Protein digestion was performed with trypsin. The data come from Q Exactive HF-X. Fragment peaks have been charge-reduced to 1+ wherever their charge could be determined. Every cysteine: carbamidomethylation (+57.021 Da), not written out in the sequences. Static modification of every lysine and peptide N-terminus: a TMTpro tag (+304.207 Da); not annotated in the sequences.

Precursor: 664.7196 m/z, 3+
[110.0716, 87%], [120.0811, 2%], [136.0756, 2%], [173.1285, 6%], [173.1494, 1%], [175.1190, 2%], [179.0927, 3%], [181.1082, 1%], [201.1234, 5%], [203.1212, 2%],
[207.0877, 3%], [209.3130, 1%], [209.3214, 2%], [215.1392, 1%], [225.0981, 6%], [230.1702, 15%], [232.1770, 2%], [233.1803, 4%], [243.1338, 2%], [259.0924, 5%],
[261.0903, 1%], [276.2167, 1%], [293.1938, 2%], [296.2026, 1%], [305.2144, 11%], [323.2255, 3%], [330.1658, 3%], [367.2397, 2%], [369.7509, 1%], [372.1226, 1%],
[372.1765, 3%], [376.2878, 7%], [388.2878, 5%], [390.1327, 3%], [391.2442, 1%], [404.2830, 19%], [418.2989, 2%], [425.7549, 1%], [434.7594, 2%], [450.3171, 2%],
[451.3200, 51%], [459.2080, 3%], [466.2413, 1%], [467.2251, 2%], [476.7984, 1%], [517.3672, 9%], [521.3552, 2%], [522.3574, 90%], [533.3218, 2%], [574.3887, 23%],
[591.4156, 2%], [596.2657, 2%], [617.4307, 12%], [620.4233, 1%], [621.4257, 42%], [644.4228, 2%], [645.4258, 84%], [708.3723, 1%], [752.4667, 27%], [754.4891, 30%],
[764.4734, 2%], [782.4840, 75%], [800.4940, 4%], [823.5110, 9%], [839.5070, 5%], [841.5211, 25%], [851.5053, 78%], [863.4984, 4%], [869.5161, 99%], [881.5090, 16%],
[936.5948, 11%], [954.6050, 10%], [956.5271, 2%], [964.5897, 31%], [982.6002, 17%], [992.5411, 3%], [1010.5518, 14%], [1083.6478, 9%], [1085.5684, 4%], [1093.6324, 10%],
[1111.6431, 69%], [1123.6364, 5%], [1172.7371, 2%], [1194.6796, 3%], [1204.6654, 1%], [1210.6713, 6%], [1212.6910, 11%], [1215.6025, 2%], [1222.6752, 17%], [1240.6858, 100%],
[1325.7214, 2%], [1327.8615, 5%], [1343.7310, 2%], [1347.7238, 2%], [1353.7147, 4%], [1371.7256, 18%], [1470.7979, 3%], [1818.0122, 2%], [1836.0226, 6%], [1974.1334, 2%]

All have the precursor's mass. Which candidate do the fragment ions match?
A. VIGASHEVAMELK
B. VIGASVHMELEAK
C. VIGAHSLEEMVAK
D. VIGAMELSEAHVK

VIGAHSLEEMVAK, candidate C.

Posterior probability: 99%
Peak assignments: 110.0716: imm. H, 173.1285: int(SL-CO), 201.1234: int(SL), 207.0877: int(HS-H2O), 215.1392: int(LE-CO), 225.0981: int(HS), 243.1338: int(LE), 259.0924: int(EE), 261.0903: int(EM), 305.2144: whole tag, 330.1658: int(SLE), 372.1226: int(EEM-H2O), 372.1765: int(LEE), 376.2878: a1, 390.1327: int(EEM), 404.2830: b1, 451.3200: y1, 459.2080: int(SLEE), 467.2251: int(HSLE), 517.3672: b2, 522.3574: y2, 574.3887: b3, 617.4307: a4, 621.4257: y3, 645.4258: b4, 752.4667: y4, 754.4891: a5, 764.4734: b5-H2O, 782.4840: b5, 841.5211: a6, 851.5053: b6-H2O, 863.4984: y5-H2O, 869.5161: b6, 881.5090: y5, 954.6050: a7, 964.5897: b7-H2O, 982.6002: b7, 992.5411: y6-H2O, 1010.5518: y6, 1083.6478: a8, 1093.6324: b8-H2O, 1111.6431: b8, 1123.6364: y7, 1210.6713: y8, 1212.6910: a9, 1222.6752: b9-H2O, 1240.6858: b9, 1343.7310: a10, 1347.7238: y9, 1353.7147: b10-H2O, 1371.7256: b10, 1470.7979: b11